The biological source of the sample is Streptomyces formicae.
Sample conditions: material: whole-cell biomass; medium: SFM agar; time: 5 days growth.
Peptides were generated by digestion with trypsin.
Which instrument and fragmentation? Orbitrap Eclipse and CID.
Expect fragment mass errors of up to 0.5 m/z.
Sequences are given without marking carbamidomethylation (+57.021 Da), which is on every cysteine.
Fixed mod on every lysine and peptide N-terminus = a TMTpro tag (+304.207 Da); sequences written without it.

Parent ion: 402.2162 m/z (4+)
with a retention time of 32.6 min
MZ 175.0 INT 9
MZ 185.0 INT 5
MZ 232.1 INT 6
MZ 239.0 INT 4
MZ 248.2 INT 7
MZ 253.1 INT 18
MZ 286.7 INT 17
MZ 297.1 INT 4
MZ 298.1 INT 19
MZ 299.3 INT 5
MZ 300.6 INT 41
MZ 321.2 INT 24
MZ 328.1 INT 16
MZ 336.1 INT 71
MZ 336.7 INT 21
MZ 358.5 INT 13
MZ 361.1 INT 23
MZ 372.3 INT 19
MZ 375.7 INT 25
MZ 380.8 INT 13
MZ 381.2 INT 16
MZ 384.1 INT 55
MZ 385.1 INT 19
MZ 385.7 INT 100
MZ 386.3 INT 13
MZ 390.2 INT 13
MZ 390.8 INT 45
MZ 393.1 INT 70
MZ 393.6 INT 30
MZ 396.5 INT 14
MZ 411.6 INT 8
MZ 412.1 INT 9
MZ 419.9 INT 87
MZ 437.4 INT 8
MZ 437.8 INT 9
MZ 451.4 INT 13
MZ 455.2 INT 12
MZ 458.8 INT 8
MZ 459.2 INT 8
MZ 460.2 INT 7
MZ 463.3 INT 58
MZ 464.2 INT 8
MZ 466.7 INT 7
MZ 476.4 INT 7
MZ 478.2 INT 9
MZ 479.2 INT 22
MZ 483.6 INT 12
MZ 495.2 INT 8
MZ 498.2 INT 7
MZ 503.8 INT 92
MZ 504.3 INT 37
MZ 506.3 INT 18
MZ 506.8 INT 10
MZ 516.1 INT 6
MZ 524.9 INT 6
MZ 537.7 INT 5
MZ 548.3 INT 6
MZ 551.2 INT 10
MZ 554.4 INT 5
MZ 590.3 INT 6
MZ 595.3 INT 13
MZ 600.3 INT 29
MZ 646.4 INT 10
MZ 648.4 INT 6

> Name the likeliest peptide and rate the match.
SAHPSLNPHEGR (confidence 99%)

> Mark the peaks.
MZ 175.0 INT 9 y(1)
MZ 185.0 INT 5 n/a
MZ 232.1 INT 6 y(2)
MZ 239.0 INT 4 n/a
MZ 248.2 INT 7 n/a
MZ 253.1 INT 18 n/a
MZ 286.7 INT 17 n/a
MZ 297.1 INT 4 n/a
MZ 298.1 INT 19 n/a
MZ 299.3 INT 5 n/a
MZ 300.6 INT 41 b(3)++
MZ 321.2 INT 24 n/a
MZ 328.1 INT 16 n/a
MZ 336.1 INT 71 y(9)+++
MZ 336.7 INT 21 n/a
MZ 358.5 INT 13 n/a
MZ 361.1 INT 23 y(3)
MZ 372.3 INT 19 n/a
MZ 375.7 INT 25 n/a
MZ 380.8 INT 13 n/a
MZ 381.2 INT 16 n/a
MZ 384.1 INT 55 n/a
MZ 385.1 INT 19 n/a
MZ 385.7 INT 100 n/a
MZ 386.3 INT 13 n/a
MZ 390.2 INT 13 n/a
MZ 390.8 INT 45 n/a
MZ 393.1 INT 70 b(5)++
MZ 393.6 INT 30 n/a
MZ 396.5 INT 14 n/a
MZ 411.6 INT 8 n/a
MZ 412.1 INT 9 n/a
MZ 419.9 INT 87 n/a
MZ 437.4 INT 8 n/a
MZ 437.8 INT 9 n/a
MZ 451.4 INT 13 n/a
MZ 455.2 INT 12 y(8)++
MZ 458.8 INT 8 n/a
MZ 459.2 INT 8 n/a
MZ 460.2 INT 7 n/a
MZ 463.3 INT 58 b(2)
MZ 464.2 INT 8 b(2) 13C
MZ 466.7 INT 7 n/a
MZ 476.4 INT 7 n/a
MZ 478.2 INT 9 n/a
MZ 479.2 INT 22 n/a
MZ 483.6 INT 12 n/a
MZ 495.2 INT 8 n/a
MZ 498.2 INT 7 y(4)
MZ 503.8 INT 92 y(9)++
MZ 504.3 INT 37 n/a
MZ 506.3 INT 18 b(7)++
MZ 506.8 INT 10 n/a
MZ 516.1 INT 6 n/a
MZ 524.9 INT 6 n/a
MZ 537.7 INT 5 n/a
MZ 548.3 INT 6 n/a
MZ 551.2 INT 10 n/a
MZ 554.4 INT 5 n/a
MZ 590.3 INT 6 n/a
MZ 595.3 INT 13 y(5)
MZ 600.3 INT 29 b(3)
MZ 646.4 INT 10 n/a
MZ 648.4 INT 6 n/a

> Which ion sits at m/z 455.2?
At m/z 455.2: y(8)++, corresponding to the last 8 residues (SLNPHEGR), charge 2+.